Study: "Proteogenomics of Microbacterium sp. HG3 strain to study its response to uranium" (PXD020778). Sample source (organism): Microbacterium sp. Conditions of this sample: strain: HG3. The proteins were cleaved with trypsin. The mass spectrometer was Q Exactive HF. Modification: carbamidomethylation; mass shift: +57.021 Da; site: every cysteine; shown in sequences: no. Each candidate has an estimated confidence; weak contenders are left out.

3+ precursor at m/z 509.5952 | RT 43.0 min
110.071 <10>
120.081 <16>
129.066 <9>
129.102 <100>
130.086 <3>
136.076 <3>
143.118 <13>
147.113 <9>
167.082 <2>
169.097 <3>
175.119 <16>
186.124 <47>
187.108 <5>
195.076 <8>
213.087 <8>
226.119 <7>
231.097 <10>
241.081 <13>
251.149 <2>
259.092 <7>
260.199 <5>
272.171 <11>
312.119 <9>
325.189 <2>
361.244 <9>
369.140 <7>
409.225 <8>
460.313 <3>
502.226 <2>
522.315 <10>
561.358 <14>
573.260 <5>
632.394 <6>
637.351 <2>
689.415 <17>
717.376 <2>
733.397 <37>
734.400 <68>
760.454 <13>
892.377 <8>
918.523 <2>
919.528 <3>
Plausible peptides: {"DRTEAFDGILHPR": "99%"}
Elemental formula: C66H103N21O21; Precursor error: +0.0 ppm; Share of listed intensity explained: 16%; Bonds covered: 7 of 12; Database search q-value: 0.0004
Labelled peaks:
110.071 <10> "imm(H)"
120.081 <16> "imm(F)"
129.066 <9> "?"
129.102 <100> "?"
130.086 <3> "?"
136.076 <3> "?"
143.118 <13> "?"
147.113 <9> "?"
167.082 <2> "?"
169.097 <3> "?"
175.119 <16> "y1"
186.124 <47> "?"
187.108 <5> "?"
195.076 <8> "?"
213.087 <8> "?"
226.119 <7> "?"
231.097 <10> "?"
241.081 <13> "?"
251.149 <2> "?"
259.092 <7> "?"
260.199 <5> "?"
272.171 <11> "y2"
312.119 <9> "?"
325.189 <2> "?"
361.244 <9> "?"
369.140 <7> "?"
409.225 <8> "y3"
460.313 <3> "?"
502.226 <2> "b4"
522.315 <10> "y4"
561.358 <14> "?"
573.260 <5> "b5"
632.394 <6> "?"
637.351 <2> "?"
689.415 <17> "?"
717.376 <2> "?"
733.397 <37> "?"
734.400 <68> "?"
760.454 <13> "?"
892.377 <8> "b8"
918.523 <2> "?"
919.528 <3> "?"